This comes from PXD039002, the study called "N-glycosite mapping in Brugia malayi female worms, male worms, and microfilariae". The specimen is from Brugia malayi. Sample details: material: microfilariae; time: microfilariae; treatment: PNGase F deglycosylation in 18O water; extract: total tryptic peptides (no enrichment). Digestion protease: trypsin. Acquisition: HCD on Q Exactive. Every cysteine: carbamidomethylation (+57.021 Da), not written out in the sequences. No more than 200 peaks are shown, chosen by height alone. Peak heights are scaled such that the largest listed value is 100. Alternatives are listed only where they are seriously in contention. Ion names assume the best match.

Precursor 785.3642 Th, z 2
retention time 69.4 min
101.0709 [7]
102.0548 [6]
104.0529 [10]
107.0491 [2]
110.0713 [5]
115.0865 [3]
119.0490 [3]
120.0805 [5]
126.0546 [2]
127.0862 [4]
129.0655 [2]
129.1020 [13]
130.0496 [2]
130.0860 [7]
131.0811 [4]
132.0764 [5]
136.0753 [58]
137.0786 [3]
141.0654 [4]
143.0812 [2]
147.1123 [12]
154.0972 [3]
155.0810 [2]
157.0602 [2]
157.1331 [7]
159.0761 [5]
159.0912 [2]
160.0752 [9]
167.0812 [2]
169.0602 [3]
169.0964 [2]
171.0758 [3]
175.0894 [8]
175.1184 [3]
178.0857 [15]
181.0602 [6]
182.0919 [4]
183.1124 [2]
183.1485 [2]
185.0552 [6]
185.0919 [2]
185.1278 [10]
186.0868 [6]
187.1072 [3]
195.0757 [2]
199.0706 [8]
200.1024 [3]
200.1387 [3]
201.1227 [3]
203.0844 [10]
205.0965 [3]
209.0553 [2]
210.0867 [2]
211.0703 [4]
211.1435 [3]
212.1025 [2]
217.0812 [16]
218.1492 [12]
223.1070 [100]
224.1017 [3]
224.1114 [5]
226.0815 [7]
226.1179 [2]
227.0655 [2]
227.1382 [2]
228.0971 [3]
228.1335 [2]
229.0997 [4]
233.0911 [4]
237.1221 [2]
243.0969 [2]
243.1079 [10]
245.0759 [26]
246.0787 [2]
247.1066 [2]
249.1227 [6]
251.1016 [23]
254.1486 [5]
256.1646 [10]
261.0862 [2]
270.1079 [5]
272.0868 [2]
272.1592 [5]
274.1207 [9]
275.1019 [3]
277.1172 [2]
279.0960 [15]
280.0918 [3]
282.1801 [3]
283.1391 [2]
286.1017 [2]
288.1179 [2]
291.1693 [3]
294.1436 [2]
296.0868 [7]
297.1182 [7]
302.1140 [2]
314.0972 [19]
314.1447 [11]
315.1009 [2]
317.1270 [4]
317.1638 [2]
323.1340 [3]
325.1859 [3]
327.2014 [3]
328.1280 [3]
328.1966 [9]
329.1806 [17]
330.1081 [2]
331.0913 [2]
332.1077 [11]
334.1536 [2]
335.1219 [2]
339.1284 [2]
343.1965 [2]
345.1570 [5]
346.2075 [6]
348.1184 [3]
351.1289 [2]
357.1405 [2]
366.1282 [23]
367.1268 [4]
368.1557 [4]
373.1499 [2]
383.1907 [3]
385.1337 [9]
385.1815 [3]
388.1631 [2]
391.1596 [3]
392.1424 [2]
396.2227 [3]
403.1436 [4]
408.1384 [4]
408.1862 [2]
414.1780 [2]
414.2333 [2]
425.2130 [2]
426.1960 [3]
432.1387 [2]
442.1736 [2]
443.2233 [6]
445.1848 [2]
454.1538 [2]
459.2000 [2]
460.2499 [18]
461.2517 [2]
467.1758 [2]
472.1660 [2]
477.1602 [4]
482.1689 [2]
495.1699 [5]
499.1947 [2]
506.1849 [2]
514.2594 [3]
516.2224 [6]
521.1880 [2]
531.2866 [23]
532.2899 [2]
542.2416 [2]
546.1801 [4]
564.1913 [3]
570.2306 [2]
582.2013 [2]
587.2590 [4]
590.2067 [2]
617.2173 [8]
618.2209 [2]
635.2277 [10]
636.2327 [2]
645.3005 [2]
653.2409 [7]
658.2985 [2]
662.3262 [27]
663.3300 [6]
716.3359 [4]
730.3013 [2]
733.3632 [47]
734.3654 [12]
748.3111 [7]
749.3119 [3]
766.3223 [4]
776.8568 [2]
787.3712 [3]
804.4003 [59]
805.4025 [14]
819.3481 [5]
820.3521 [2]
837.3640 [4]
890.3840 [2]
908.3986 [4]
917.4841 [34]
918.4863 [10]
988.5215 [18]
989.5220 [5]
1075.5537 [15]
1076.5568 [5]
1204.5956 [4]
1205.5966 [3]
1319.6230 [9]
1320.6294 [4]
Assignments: y1 +K (147.11), y2 +A (218.15), y3 +Q (346.21), y4 +N (460.25), y5 +A (531.29), y6 +M (662.33), y7 +A (733.36), y8 +A (804.40), y9 +L (917.48), y10 +A (988.52), y11 +S (1075.55), y12 +E (1204.60), y13 +D (1319.62), b2 +SY (251.10), b3 +D (366.13), b4 +E (495.17), b5 +S (582.20), b6 +A (653.24), b7 +L (766.32), b8 +A (837.36), b9 +A (908.40), y1-H2O (129.10), y1-NH3 (130.09), y2-H2O (200.14), y2-NH3 (201.12), y3-H2O (328.20), y3-NH3 (329.18), y4-NH3 (443.22), y5-NH3 (514.26), y6-NH3 (645.30), y7-NH3 (716.34), y8-NH3 (787.37), b2-H2O (233.09), b3-H2O (348.12), b4-H2O (477.16), b5-H2O (564.19), b6-H2O (635.23), b7-H2O (748.31), b8-H2O (819.35), b9-H2O (890.38), a2 (223.11), a4 (467.18), int AA-CO (115.09), int SA-CO (131.08), int SA-H2O (141.07), int AA (143.08), int AL-CO (157.13), int SA (159.08), int AM-CO (175.09), int AL (185.13), int AN (186.09), int ES-H2O (199.07), int QA (200.10), int AM (203.08), int ES (217.08), int DE-H2O (227.07), int NQ (243.11), int DE (245.08), int SAL-H2O (254.15), int ALA (256.16), int ESA-H2O (270.11), int SAL (272.16), int AAM (274.12), int YD (279.10), int ESA (288.12), int DES-H2O (314.10), int ANQ (314.14), int MAN (317.13), int ALAA (327.20), int DES (332.11), int SALA (343.20), int AAMA (345.16), int ANQA (385.18), int AMAN (388.16), int DESA (403.14), int YDE (408.14), int MANQ (445.18), imm. Q (101.07), imm. E (102.05), imm. M (104.05), imm. Y (136.08), imm. Y 13C (137.08), a2 13C (224.11), int DE 13C (246.08), int DES-H2O 13C (315.10), y4 13C (461.25), y5 13C (532.29), b6-H2O 13C (636.23), y6 13C (663.33), y7 13C (734.37), b7-H2O 13C (749.31), y8 13C (805.40), b8-H2O 13C (820.35), y9 13C (918.49), y10 13C (989.52), y11 13C (1076.56), y12 13C (1205.60), y13 13C (1320.63)
Match: SYDESALAAMANQAK
Chance of being right: 99%
Alternatives: none
Calculated monoisotopic mass: 1568.7141 Da | Explained intensity: 76% | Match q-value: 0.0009 | Residues whose order the peaks leave open: S1-Y2